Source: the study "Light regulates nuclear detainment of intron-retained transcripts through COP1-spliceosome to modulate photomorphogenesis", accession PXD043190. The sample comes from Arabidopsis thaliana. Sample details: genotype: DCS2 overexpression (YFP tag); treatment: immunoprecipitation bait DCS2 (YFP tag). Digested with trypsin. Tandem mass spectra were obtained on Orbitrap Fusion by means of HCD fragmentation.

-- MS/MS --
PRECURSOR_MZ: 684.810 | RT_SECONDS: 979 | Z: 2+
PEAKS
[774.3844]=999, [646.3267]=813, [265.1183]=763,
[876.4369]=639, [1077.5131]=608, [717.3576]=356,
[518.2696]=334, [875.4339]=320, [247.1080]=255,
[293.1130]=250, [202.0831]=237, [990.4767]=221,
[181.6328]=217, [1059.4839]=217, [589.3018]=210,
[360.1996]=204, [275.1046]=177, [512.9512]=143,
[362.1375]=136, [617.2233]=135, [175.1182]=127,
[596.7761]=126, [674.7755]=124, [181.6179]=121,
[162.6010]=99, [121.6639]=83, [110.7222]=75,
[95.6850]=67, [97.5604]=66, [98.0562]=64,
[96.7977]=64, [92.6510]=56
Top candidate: EYSNTGAGAGTANR
Match probability: 99%
Lower-ranked matches: none
Molecular formula: C54H85N19O23; Calculated monoisotopic mass: 1367.6066 Da; Explained intensity: 62%; Bonds covered: 9 of 13
Assignments: y(1) at 175.1182, internal SN at 202.0831, a(2) at 265.1183, b(2)-18 at 275.1046, b(2) at 293.1130, y(3) at 360.1996, b(3)-18 at 362.1375, y(5) at 518.2696, y(6) at 589.3018, y(7) at 646.3267, y(8) at 717.3576, y(9) at 774.3844, y(10) at 875.4339, y(12)-17 at 1059.4839